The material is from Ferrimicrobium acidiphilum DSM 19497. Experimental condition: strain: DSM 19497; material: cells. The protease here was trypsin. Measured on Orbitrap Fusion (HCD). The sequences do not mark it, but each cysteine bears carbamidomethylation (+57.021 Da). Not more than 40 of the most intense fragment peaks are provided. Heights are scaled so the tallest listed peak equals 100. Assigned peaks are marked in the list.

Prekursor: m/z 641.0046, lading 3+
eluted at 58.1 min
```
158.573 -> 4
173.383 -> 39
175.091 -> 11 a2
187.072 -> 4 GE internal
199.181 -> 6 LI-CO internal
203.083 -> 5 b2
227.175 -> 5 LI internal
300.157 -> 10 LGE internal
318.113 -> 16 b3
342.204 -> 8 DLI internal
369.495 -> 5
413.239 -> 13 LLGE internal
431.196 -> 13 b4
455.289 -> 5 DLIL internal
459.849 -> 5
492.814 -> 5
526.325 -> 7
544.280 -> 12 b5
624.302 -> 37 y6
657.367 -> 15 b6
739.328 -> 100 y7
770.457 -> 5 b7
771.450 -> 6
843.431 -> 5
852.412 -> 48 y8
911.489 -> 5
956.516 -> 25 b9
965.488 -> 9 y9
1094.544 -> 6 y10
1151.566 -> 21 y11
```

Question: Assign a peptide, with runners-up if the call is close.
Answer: {"AMDLILLGELIDGSDAFK": "confident"}

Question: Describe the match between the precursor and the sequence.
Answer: Theoretical m/z = 641.0044, thus error = +0.3 ppm.

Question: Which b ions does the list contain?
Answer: b2, b3, b4, b5, b6, b7 and b9.

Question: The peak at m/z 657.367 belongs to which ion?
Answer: At m/z 657.367 the ion is b6, which denotes the first 6 residues (AMDLIL), charge 1+.